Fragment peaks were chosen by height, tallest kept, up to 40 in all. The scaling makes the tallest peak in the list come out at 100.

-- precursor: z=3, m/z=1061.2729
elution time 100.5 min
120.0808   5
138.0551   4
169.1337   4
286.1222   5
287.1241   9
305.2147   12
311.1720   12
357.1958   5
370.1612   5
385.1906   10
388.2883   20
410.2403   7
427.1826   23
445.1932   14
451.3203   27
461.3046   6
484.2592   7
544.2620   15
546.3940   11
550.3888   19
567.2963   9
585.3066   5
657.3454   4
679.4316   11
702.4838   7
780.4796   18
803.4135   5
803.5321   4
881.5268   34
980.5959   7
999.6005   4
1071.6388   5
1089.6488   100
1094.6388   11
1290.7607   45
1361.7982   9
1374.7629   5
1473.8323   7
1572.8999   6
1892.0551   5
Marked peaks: 451.3203 y1+ +K[TMTpro] | 550.3888 y2+ +V | 679.4316 y3+ +E | 780.4796 y4+ +T | 881.5268 y5+ +T | 980.5959 y6+ +V | 1094.6388 y7+ +N | 1290.7607 y9+ +PV | 1361.7982 y10+ +A | 1374.7629 b10+ | 1473.8323 b11+ +V | 1572.8999 b12+ +V | 1892.0551 b15+ +TFA | 311.1720 int PVN | 410.2403 int PVNV | 120.0808 Imm-F | 305.2147 tag ion
Rank 1: [TMTpro]-VETGVLK[Acetyl]P[Oxidation]GMVVTFAPVNVTTEVK[TMTpro] - 0.50; else [TMTpro]-VETGVLK[Acetyl]PGM[Oxidation]VVTFAPVNVTTEVK[TMTpro] - 0.35

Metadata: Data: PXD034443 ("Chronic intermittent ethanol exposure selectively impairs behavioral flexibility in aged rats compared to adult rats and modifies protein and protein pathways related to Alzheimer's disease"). Sample organism: Rattus norvegicus. The peptides come from proteins digested with trypsin. Instrument of acquisition: Q Exactive HF.